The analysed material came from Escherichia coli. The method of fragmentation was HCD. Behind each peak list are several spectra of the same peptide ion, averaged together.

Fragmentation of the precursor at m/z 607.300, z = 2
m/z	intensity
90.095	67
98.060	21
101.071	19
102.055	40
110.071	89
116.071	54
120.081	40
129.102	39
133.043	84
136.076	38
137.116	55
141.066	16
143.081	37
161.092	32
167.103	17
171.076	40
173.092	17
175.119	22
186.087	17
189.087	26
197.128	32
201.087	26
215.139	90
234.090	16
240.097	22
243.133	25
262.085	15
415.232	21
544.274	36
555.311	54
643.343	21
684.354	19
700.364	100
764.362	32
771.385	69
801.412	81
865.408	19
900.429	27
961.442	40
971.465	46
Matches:
1. ELAESEGAIER(+10.01) (0.99)
Modified residues: a heavy SILAC label on R11 | Elemental formula: C43[13C]6H82N10[15N]4O21 | Matched intensity: 24% | Cleavages seen: 5 of 10 | Protein's organism: Escherichia coli | Order not shown by the fragments: E1-L2, A3-E4, G7-I9, E10-R11
Peak identities:
a1: 102.055
a2: 215.139
b2: 243.133
y5: 555.311
y6: 684.354
y7: 771.385
b9: 900.429
y9: 971.465